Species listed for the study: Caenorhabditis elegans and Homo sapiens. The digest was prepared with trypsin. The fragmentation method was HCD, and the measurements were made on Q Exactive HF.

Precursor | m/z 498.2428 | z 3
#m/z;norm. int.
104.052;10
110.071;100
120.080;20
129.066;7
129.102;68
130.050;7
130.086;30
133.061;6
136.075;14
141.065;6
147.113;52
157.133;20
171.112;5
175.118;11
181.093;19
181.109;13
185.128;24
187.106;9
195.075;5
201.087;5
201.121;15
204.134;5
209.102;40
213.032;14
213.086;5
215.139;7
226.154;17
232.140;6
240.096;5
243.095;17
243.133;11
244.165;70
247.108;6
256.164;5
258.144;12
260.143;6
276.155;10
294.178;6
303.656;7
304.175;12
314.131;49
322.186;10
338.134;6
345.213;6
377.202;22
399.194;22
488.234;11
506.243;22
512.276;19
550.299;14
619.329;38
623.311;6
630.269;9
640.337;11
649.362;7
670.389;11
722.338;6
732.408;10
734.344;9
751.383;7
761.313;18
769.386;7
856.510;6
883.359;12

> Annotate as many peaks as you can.
y1-H2O	129.102
y1	147.113
y5	619.329
y1-NH3	130.086
y4	506.243
y3	377.202
b7	761.313
y2-H2O	258.144
y4-H2O	488.234
y6	732.408
y2	276.155
imm. M	104.052
b2	260.143

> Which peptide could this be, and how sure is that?
MKGEAEDILETEK (confidence 99%)

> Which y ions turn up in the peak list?
y1, y2, y3, y4, y5 and y6.

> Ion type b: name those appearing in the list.
b2 and b7.